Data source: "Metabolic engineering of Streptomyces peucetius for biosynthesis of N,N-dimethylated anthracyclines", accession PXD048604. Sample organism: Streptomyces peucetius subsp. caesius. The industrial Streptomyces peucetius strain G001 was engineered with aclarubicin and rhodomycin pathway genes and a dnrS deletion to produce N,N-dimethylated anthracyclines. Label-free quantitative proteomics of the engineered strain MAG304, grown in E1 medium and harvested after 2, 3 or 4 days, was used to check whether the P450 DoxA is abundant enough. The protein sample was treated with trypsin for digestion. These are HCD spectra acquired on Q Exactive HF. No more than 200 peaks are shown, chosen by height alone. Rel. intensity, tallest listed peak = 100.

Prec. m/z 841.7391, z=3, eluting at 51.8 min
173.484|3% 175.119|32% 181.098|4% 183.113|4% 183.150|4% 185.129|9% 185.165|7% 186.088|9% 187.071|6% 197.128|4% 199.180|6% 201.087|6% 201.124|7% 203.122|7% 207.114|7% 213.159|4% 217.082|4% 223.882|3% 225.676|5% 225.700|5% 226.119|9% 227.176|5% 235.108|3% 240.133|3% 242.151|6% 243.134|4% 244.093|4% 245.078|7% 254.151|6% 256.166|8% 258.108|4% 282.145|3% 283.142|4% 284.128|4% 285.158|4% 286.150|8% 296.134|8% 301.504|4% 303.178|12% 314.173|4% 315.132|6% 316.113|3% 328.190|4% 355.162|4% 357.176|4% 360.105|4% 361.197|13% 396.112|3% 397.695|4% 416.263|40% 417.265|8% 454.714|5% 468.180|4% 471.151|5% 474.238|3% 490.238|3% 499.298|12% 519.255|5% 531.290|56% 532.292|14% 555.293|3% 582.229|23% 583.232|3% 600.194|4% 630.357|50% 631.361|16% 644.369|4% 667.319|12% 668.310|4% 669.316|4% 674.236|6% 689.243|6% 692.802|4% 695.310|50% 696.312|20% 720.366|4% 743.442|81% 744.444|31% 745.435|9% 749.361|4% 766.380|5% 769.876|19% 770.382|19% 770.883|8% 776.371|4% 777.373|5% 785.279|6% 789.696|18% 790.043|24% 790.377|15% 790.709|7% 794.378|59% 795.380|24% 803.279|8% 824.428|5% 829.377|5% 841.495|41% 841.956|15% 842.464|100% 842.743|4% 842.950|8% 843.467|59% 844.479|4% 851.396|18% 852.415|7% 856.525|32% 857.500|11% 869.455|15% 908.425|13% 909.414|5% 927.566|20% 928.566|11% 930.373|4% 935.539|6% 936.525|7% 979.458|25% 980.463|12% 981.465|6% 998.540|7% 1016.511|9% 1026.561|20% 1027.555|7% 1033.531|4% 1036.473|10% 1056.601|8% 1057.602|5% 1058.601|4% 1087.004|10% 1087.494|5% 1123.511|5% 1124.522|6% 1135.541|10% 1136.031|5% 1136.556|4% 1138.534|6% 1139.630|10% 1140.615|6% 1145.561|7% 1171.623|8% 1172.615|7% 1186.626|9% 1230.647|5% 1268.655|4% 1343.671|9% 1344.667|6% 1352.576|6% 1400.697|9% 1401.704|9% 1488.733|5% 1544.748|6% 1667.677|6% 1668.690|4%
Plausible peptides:
#1 H[Carbamidomethyl]TGDNLVGGAGSGGDDEAILVDLQR	50%
#2 [Carbamidomethyl]-HTGDNLVGGAGSGGDDEAILVDLQR	10%
Matched peaks, taking the likeliest candidate: y6+ (743.44) | b7+ (794.38) | y4+ (531.29) | b6+ (695.31) | y5+ (630.36) | y3+ (416.26) | y1+ (175.12) | y7+ (856.53) | y6+ isotope (744.44) | b10+ (979.46) | b7+ isotope (795.38) | b5+ (582.23) | b6+ isotope (696.31) | y8+ (927.57) | b8+ (851.40) | y5+ isotope (631.36) | y4+ isotope (532.29) | b9+ (908.43) | a6+ (667.32) | y2+ (303.18) | b10+ isotope (980.46) | y8+ isotope (928.57) | b11+ (1036.47) | y13+ (1400.70) | y13+ isotope (1401.70) | int AI (185.13) | int GGA (186.09) | y12+ (1343.67) | y2-NH3+ (286.15) | y3+ isotope (417.27) | b2+ (296.13) | y10+ (1171.62) | y9+ (1056.60) | int LV-CO (185.17) | int DE (245.08) | y15+ (1544.75) | b18+ (1667.68) | int EA (201.09) | int LQ (242.15) | b10+ 2nd isotope (981.47) | y12+ isotope (1344.67) | int IL-CO (199.18) | b15+ (1352.58) | b12+ isotope (1124.52) | y9+ isotope (1057.60) | b12+ (1123.51) | a7+ (766.38) | int IL (227.18) | b9++ (454.71) | b18+ isotope (1668.69) | y9+ 2nd isotope (1058.60) | y11-H2O+ (1268.66) | b7++ (397.70) | int VGGA (285.16) | int DE-CO (217.08) | b7-H2O+ (776.37) | int LV (213.16) | int EAI (314.17) | int DDE (360.11) | int DLQ (357.18) | b4+ (468.18) | b10++ (490.24) | int DEA (316.11) | b5+ isotope (583.23)